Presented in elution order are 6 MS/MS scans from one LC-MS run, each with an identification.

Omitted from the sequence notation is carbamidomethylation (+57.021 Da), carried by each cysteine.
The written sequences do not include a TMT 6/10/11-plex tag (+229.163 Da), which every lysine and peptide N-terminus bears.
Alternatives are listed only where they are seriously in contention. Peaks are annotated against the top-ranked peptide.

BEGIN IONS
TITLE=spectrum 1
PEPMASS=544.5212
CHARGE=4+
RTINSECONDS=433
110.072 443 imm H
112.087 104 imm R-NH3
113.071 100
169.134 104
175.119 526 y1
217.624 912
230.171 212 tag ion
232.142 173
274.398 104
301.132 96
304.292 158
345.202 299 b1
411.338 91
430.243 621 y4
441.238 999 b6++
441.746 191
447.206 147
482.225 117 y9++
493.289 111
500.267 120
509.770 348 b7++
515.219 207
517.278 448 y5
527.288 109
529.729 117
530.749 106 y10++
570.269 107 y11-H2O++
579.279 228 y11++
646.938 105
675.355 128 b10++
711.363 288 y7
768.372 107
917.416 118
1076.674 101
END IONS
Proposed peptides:
* DAPRPDHPPHDGHSPASR, 99%
Mods: only the fixed ones
Order not shown by the fragments: A2-D6, G12-H13, P15-S17

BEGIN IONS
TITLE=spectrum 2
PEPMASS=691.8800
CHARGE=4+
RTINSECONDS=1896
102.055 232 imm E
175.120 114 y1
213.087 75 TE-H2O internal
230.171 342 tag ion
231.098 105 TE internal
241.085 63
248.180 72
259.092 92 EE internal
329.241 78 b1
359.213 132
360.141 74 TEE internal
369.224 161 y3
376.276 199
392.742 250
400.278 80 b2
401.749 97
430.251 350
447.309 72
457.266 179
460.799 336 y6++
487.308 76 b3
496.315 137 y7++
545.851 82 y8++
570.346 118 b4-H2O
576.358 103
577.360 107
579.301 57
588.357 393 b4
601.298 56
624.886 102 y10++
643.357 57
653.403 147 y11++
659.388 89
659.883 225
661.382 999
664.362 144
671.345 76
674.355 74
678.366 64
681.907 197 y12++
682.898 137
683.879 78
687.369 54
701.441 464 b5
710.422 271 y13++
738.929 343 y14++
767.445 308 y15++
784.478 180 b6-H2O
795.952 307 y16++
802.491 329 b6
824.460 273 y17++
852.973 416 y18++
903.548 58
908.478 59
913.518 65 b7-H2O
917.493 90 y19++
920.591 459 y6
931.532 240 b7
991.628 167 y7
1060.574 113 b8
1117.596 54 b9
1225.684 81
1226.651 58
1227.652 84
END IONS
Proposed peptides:
* VASTLTEEGGGGGGGGGTVAPPKPPR, 99%
Mods: only the fixed ones
Order not shown by the fragments: G17-T18, P21-K23

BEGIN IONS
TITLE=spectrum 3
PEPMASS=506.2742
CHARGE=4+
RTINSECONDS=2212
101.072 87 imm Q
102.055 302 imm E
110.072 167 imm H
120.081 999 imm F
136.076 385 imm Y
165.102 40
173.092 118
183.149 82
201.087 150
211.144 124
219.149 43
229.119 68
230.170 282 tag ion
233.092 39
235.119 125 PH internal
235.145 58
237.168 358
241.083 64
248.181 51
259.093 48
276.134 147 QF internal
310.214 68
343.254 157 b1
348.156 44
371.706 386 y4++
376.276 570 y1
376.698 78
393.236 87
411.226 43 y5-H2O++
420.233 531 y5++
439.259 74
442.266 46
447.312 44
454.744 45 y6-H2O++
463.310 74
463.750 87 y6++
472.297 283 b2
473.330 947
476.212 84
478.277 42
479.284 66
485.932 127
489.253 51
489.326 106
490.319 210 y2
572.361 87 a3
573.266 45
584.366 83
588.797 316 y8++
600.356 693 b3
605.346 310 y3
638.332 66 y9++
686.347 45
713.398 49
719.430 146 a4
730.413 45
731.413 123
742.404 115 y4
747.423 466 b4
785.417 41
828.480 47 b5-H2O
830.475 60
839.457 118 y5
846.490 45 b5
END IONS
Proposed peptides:
* IEQFVYSSPHDNK, 99%
Mods: only the fixed ones
Order not shown by the fragments: Y6-S7

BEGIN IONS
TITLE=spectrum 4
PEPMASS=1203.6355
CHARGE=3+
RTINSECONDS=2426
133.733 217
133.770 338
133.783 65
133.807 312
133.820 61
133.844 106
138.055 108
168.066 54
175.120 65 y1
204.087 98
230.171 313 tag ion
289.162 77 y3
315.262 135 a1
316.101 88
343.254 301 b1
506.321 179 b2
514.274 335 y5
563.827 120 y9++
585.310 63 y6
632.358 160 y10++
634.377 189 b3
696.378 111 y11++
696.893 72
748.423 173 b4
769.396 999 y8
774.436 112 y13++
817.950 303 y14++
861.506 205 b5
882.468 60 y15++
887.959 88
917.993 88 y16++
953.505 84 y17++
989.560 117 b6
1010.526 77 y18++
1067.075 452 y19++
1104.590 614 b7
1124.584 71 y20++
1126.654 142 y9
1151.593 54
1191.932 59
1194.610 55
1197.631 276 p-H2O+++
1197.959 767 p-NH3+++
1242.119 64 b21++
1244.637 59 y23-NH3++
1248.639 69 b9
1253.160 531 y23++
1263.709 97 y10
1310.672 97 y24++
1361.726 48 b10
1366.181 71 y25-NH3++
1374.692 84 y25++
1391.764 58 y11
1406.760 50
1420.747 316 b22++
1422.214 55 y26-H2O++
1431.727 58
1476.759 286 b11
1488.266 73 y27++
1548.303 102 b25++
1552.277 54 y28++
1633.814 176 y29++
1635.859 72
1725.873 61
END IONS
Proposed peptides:
* IYQNIQDGSLDLNAAESGVQHKPSAPQGGR, 99%
Mods: only the fixed ones
Order not shown by the fragments: G8-S9, G18-V19, P23-S24, P26-Q27

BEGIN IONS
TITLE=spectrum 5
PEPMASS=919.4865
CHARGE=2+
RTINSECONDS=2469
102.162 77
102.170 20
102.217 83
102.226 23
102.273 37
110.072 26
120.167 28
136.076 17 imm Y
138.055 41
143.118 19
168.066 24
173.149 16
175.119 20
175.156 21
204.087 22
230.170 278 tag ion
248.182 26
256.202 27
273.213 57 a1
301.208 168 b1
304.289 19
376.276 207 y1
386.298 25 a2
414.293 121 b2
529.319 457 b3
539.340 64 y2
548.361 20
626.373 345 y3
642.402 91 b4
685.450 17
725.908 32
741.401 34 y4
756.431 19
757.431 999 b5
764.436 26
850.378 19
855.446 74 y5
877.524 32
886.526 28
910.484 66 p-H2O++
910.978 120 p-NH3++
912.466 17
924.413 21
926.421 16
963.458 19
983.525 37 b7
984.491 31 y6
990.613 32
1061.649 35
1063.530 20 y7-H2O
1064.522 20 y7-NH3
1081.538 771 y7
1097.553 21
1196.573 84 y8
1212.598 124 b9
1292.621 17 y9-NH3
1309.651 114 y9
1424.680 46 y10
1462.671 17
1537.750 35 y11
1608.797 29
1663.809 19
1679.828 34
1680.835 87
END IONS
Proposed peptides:
* ALDLDPENDSYK, 99%
Mods: only the fixed ones
Order not shown by the fragments: none

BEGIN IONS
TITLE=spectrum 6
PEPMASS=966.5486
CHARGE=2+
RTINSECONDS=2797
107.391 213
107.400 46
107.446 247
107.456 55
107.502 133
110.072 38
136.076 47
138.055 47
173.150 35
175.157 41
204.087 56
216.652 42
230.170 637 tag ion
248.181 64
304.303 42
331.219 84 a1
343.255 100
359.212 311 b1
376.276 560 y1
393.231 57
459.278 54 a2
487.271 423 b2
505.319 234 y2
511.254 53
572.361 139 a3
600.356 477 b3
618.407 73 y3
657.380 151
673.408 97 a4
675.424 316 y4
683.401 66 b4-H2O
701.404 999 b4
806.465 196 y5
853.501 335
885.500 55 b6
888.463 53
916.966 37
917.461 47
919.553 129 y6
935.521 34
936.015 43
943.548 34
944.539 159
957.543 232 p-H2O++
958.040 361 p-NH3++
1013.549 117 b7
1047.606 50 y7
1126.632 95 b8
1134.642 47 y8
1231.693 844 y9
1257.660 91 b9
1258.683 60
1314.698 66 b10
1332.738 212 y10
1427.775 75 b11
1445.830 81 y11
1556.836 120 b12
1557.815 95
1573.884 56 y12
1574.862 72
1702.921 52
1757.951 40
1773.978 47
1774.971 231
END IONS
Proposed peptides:
* EQLTPSQLMGLEK, 99%
Mods: only the fixed ones
Order not shown by the fragments: none

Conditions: Sampled organism(s): Rattus norvegicus. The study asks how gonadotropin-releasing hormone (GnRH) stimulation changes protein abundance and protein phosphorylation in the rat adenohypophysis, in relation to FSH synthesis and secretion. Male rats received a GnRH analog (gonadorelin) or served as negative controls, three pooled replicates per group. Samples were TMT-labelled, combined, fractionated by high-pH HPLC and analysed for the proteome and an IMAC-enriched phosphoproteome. Sample details: material: adenohypophysis; multiplexed conditions: negative control and GnRH (gonadorelin) treated. Digestion protease: trypsin. The instrument was Q Exactive HF, and the fragmentation method was HCD.